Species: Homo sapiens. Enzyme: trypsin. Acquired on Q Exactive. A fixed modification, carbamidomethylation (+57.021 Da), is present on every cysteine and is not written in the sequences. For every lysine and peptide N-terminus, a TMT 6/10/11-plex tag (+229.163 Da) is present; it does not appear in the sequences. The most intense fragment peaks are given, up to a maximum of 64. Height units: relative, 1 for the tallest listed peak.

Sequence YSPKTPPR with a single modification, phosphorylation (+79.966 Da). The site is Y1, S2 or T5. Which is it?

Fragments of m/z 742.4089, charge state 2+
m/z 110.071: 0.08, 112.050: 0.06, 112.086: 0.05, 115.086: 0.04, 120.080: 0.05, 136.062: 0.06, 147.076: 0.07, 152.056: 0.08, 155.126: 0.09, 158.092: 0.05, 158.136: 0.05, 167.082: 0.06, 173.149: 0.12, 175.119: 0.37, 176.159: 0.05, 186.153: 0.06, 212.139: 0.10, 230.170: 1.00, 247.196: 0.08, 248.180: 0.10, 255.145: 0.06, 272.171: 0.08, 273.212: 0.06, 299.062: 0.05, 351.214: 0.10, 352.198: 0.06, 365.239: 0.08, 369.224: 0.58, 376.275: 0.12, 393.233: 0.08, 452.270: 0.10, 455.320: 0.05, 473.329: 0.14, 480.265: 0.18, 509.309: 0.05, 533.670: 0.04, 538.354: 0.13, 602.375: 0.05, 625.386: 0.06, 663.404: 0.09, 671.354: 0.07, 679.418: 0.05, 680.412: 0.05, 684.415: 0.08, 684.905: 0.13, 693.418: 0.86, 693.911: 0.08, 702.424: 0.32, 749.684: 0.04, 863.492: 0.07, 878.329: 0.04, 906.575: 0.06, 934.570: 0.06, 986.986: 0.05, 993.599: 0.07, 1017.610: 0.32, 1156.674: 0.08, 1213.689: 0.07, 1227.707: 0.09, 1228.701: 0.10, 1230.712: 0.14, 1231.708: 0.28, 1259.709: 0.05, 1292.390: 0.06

b2 at 480.265 and b4 at 934.570: consistent with T5, not with S2. When tested against b1 at 393.233, b2 at 480.265 and b4 at 934.570, the placement at T5 holds and the placement at Y1 does not. Site: T5. Peptide: YSPKT(+79.97)PPR.

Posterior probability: 99%
Assignments:
m/z 112.086: imm. R-NH3
m/z 158.092: y1-NH3
m/z 175.119: y1
m/z 230.170: intact tag
m/z 255.145: y2-NH3
m/z 272.171: y2
m/z 351.214: y3-H2O
m/z 352.198: y3-NH3
m/z 365.239: a1
m/z 369.224: y3
m/z 393.233: b1
m/z 452.270: a2
m/z 480.265: b2
m/z 509.309: b5-H3PO4^2
m/z 693.418: prec-H3PO4^2
m/z 906.575: y6-H3PO4
m/z 934.570: b4
m/z 993.599: y7-H3PO4
m/z 1017.610: b5-H3PO4